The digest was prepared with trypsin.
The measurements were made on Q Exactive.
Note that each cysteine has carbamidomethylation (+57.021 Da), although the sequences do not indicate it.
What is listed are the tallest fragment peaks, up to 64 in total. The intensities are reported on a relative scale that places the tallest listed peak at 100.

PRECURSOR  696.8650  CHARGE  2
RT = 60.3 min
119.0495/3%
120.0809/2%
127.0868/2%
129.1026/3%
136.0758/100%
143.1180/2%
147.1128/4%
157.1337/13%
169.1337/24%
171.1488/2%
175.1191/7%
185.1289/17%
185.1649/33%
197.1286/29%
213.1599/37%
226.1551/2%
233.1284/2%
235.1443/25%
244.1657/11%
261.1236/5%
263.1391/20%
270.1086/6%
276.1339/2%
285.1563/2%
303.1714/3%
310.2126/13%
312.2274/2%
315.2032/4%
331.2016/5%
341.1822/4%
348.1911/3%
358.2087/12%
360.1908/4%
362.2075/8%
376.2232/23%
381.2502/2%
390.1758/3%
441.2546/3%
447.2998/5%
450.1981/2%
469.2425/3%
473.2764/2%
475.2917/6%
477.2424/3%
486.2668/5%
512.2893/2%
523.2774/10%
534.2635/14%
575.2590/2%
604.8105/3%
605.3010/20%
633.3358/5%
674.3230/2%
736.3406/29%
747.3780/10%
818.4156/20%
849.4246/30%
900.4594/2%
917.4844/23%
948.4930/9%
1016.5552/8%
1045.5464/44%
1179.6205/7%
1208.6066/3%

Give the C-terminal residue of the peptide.
It is arginine (R).

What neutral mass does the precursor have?
1391.715 Da, where the mass equals 2 times (m/z − 1.00728).

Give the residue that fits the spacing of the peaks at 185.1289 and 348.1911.
The gap comes to 163.0622. The residue that fits is tyrosine (Y), residue mass 163.0633.

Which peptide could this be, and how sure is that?
  ALYPVIMAGGSGTR (very likely, 90%)

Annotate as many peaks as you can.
{"136.08": "imm(Y)", "157.13": "a2", "169.13": "internal PV-28", "175.12": "y1", "185.13": "b2", "197.13": "internal PV", "233.13": "internal YP-28", "261.12": "internal YP", "310.21": "internal PVI", "348.19": "b3", "360.19": "internal YPV", "441.25": "internal PVIM", "473.28": "internal LYPV", "477.24": "y5", "512.29": "internal PVIMA", "523.28": "y11^2", "534.26": "y6", "604.81": "y12^2", "605.30": "y7", "736.34": "y8", "849.42": "y9", "948.49": "y10", "1045.55": "y11", "1208.61": "y12"}
Another precursor seems to contribute: LVYVVANFQNPK, charge 2, m/z 696.39; its peaks: y1 147.11, b2 213.16, y2 244.17, y3 358.21, b3 376.22, b4 475.29, y4 486.27, y5 633.34, y6 747.38, y7 818.42, y8 917.48, y9 1016.56, y10 1179.62